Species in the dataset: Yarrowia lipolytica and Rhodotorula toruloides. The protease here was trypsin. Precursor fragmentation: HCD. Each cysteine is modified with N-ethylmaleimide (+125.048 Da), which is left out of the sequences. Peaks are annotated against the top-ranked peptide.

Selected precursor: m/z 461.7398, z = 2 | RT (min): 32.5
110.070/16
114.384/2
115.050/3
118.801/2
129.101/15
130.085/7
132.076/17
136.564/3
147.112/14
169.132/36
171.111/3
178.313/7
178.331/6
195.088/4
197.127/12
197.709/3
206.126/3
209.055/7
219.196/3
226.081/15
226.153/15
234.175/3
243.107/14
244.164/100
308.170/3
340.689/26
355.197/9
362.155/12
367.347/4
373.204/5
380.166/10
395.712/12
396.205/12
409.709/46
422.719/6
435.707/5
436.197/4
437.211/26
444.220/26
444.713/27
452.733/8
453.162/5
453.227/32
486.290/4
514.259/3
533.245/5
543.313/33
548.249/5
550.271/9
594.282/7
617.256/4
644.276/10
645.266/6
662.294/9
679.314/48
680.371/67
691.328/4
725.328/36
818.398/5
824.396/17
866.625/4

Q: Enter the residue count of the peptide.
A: A total of 8 residues.

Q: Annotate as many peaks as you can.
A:
  110.070 immonium H
  129.101 y1-18
  130.085 y1-17
  147.112 y1
  171.111 internal GL
  195.088 internal HG
  226.081 b2-17
  226.153 y2-18
  243.107 b2
  244.164 y2
  308.170 internal HGL
  340.689 y6(2+)
  355.197 y3-18
  362.155 b3-18
  373.204 y3
  380.166 b3
  395.712 y7-18(2+)
  396.205 y7-17(2+)
  437.211 internal HGLE
  452.733 precursor-18(2+)
  453.227 precursor-17(2+)
  486.290 y4
  533.245 b5-17
  543.313 y5
  550.271 b5
  662.294 b6-17
  679.314 b6
  680.371 y6

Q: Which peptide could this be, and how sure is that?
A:
1. NQHGLEPK (99%)

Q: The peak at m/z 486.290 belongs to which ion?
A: m/z 486.290 is labelled y4, which refers to the last 4 residues (LEPK), charge 1+.

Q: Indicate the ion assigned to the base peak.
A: m/z 244.164 is assigned as y2, that is, the last 2 residues (PK), charge 1+.